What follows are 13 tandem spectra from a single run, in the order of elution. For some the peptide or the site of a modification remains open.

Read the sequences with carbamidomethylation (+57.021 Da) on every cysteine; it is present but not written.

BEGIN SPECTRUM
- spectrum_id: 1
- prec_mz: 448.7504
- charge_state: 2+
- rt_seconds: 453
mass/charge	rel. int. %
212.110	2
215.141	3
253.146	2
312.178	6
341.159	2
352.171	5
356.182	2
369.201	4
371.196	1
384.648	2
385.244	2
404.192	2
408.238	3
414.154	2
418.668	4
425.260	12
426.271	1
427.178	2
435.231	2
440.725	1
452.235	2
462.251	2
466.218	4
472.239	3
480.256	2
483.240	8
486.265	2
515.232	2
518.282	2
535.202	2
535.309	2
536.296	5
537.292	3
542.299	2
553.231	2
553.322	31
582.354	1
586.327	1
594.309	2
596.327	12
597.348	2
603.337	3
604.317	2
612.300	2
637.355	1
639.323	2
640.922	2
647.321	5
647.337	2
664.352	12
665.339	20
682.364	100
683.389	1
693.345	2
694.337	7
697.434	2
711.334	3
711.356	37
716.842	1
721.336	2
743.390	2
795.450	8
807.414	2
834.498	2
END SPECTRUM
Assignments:
312.178: y2 +HR
425.260: y3 +L
553.322: y4 +Q
682.364: y5 +E
795.450: y6 +I
215.141: b2 +TI
472.239: b4 +EQ
408.238: y3-NH3
535.309: y4-H2O
536.296: y4-NH3
664.352: y5-H2O
665.339: y5-NH3
371.196: int. IEQ
Candidates, best first: {"TIEQLHR": "90%"}
Molecular formula: C38H65N13O12 | Explained intensity: 56% | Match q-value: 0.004 | Neutral mass: 895.486 Da

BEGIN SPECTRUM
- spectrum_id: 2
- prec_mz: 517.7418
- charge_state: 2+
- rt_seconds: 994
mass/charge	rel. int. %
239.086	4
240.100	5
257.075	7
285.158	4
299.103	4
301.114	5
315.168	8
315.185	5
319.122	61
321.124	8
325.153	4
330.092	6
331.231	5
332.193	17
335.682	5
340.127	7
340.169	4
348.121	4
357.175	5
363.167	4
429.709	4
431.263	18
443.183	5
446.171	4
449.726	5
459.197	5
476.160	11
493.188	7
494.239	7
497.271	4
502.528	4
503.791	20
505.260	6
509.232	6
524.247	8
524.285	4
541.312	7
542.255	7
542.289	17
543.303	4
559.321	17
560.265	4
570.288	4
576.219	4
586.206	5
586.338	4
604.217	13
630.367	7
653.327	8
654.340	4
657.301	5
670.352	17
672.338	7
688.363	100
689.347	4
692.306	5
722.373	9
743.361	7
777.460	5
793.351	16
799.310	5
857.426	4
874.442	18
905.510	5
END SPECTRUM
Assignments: nothing assigned
Candidates, best first: none found
Neutral mass: 1033.469 Da

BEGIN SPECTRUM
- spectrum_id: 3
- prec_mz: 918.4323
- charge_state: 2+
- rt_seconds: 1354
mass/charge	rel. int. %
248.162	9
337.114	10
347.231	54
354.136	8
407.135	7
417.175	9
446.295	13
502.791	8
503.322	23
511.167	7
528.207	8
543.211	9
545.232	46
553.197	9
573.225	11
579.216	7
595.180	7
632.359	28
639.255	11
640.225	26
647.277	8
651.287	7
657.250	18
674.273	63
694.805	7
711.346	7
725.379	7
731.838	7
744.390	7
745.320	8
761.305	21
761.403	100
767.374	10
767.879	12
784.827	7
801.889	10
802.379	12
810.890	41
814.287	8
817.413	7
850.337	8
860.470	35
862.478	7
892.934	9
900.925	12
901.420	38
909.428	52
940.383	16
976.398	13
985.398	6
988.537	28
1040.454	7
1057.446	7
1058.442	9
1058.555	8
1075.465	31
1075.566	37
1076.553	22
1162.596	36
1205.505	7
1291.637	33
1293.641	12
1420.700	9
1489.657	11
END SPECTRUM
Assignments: nothing assigned
Candidates, best first: unassigned
Neutral mass: 1834.850 Da

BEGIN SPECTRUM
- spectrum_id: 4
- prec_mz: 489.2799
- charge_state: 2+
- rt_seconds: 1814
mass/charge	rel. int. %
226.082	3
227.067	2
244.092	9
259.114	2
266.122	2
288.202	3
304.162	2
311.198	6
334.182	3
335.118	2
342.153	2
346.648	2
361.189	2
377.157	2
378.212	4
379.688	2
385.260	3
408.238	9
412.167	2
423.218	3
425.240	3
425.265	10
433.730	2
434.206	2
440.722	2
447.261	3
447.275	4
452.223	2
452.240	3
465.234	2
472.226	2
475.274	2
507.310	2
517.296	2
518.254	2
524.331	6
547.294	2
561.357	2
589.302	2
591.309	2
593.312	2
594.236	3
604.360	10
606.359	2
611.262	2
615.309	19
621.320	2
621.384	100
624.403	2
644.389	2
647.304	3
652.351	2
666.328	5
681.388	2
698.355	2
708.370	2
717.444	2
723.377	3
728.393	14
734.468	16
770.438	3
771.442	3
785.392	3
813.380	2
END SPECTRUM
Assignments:
288.202: y2 +LR
425.265: y3 +H
524.331: y4 +V
621.384: y5 +P
311.198: y5 2+
734.468: y6 +I
244.092: b2 +DQ
408.238: y3-NH3
507.310: y4-NH3
604.360: y5-NH3
717.444: y6-NH3
226.082: b2-H2O
227.067: b2-NH3
447.275: int. IPVH
Candidates, best first: {"DQIPVHLR": "90%"}
Molecular formula: C43H72N14O12 | Explained intensity: 56% | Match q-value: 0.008 | Neutral mass: 976.545 Da

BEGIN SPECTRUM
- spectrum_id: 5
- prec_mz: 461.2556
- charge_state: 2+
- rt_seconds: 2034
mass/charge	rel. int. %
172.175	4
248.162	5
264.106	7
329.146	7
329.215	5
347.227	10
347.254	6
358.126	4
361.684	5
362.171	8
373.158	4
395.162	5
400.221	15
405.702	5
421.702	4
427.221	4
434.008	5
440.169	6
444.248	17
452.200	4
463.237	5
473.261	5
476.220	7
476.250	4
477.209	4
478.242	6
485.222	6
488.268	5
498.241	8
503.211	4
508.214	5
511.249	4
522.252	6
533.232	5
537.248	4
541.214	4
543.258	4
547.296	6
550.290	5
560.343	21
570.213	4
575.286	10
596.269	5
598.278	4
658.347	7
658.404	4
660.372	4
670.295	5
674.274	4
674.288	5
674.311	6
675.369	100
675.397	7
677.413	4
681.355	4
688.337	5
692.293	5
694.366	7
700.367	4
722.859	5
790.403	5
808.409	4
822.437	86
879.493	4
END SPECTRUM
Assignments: nothing assigned
Candidates, best first: not identified
Neutral mass: 920.497 Da

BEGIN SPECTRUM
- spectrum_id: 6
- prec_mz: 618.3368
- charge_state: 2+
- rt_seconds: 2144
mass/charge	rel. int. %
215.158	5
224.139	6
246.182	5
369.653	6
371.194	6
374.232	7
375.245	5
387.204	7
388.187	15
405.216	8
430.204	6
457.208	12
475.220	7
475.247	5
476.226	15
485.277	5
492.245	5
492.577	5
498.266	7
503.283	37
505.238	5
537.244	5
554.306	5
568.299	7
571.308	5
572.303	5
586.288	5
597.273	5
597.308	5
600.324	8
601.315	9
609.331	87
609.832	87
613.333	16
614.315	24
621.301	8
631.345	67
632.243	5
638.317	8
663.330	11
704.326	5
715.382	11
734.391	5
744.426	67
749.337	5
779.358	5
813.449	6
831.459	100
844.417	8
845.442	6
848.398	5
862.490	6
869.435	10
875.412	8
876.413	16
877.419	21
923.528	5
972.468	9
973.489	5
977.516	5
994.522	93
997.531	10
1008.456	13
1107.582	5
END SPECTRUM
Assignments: nothing assigned
Candidates, best first: no reliable match
Neutral mass: 1234.659 Da

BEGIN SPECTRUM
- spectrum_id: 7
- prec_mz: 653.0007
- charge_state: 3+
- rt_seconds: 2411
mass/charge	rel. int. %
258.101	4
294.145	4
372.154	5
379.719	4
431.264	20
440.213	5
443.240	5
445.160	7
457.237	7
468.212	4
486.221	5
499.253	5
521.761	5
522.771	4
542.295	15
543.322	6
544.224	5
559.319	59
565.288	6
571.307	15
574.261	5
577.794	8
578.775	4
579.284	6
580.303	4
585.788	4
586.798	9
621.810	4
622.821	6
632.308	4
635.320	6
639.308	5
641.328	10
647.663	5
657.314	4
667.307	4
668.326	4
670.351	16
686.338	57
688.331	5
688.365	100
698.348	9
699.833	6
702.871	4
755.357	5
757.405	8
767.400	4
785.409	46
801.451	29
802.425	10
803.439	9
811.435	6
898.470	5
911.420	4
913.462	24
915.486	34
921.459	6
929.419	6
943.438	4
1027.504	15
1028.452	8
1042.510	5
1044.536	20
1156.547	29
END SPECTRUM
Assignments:
688.365: y7
801.451: y8 +I
915.486: y9 +N
1044.536: y10 +E
522.771: y10 2+
913.462: b8
457.237: b8 2+
1042.510: b9 +E
521.761: b9 2+
1156.547: b10 +N
578.775: b10 2+
635.320: b11 2+ +I
670.351: y7-H2O
898.470: y9-NH3
1027.504: y10-NH3
372.154: int. QNE
Candidates, best first: {"LNGERTQNENIADNAGLK": "60%", "anything else": "40%"}
Neutral mass: 1955.980 Da

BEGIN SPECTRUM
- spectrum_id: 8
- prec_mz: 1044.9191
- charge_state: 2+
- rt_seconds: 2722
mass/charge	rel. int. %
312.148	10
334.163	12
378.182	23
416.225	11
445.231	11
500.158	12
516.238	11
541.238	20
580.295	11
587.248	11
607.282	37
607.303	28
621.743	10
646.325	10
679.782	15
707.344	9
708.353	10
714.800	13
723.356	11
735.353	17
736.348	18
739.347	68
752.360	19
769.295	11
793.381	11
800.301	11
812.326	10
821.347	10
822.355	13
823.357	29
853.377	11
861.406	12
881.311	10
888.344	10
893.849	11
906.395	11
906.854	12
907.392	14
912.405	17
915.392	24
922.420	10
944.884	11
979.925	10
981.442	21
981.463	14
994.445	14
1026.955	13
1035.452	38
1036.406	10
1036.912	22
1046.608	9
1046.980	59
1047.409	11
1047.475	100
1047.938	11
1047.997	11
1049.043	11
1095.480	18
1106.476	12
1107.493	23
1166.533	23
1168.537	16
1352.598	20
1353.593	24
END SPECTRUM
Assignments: nothing assigned
Candidates, best first: none found
Neutral mass: 2087.824 Da

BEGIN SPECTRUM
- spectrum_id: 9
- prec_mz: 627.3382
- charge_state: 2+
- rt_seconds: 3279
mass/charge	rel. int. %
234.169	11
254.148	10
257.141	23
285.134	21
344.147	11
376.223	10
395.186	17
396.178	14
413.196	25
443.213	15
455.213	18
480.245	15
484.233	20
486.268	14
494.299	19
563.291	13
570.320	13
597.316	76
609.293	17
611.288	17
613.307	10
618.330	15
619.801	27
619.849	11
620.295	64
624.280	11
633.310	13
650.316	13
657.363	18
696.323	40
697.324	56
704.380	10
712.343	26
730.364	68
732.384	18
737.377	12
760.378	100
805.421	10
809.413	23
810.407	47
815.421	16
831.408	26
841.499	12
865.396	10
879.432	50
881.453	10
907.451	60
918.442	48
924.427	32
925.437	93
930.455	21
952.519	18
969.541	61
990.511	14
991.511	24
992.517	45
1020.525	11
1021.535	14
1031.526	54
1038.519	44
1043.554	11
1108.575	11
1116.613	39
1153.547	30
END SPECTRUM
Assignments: nothing assigned
Candidates, best first: not identified
Neutral mass: 1252.662 Da

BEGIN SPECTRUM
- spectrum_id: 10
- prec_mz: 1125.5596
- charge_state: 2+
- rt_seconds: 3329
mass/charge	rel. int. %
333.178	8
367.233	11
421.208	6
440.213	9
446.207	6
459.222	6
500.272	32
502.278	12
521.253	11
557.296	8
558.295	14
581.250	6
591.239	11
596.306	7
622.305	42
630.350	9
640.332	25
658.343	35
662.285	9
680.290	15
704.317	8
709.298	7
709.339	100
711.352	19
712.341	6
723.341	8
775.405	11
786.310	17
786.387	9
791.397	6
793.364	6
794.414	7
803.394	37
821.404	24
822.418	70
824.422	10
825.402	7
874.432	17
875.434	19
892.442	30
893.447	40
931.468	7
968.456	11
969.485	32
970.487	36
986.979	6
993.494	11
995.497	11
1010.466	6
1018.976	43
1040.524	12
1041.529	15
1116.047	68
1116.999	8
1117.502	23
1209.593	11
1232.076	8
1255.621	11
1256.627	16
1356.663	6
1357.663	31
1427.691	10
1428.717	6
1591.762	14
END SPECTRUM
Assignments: nothing assigned
Candidates, best first: no confident match
Neutral mass: 2249.105 Da

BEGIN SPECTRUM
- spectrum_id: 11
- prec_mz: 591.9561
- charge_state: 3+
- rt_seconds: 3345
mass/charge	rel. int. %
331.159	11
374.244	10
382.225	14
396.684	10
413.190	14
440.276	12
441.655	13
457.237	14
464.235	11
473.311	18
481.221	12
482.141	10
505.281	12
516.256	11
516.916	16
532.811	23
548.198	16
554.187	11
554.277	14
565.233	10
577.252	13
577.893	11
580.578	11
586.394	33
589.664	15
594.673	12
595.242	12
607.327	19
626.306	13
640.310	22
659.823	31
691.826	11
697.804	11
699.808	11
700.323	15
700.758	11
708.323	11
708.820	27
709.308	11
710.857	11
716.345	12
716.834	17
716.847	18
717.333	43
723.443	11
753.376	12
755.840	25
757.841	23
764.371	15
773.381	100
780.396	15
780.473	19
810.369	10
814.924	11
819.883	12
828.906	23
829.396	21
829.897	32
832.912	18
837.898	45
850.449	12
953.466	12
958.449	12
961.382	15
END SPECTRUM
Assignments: nothing assigned
Candidates, best first: no confident match
Neutral mass: 1772.846 Da

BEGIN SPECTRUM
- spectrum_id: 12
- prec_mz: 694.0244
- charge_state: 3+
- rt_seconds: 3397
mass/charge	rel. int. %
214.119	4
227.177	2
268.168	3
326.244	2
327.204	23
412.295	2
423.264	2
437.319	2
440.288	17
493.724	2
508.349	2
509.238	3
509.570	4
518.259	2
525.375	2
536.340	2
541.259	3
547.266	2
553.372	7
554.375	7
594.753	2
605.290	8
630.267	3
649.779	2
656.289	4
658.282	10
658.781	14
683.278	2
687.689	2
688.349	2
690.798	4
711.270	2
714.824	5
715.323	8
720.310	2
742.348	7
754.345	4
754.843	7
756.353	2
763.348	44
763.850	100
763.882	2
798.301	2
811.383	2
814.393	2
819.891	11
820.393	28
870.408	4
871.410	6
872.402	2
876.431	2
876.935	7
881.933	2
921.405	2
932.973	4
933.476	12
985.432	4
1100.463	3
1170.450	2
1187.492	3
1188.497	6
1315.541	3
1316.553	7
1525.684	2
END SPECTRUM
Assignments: nothing assigned
Candidates, best first: none found
Neutral mass: 2079.051 Da
Part of the spectrum fits: NVLLLPIGASDDGAHSQNEK (3+, m/z 693.36): b2 214.119, b3 327.204, b4 440.288, y4 518.259, b5 553.372, y5 605.290, y6 742.348, y8 870.408, y9 985.432, y10 1100.463, y11 1187.492, y15 1525.684

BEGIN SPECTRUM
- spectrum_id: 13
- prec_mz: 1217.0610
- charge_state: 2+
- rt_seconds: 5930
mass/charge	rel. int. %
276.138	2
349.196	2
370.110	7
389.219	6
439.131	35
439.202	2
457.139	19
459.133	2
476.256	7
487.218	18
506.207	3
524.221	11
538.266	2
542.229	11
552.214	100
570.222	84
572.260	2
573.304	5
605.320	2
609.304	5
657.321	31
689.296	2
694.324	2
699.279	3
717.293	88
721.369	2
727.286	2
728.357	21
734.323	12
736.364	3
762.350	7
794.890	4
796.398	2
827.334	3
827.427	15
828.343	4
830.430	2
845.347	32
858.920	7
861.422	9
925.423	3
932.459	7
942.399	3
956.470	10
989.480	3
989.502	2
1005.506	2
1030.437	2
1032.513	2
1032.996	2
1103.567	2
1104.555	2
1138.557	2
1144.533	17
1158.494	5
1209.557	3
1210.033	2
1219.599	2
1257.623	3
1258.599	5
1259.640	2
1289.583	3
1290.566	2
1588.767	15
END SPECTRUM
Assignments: nothing assigned
Candidates, best first: unidentified
Neutral mass: 2432.107 Da

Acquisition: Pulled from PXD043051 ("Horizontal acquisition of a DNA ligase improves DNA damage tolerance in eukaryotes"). This sample is of Adineta vaga origin. Proteolysis was carried out with trypsin. Analysis was carried out on timsTOF Pro.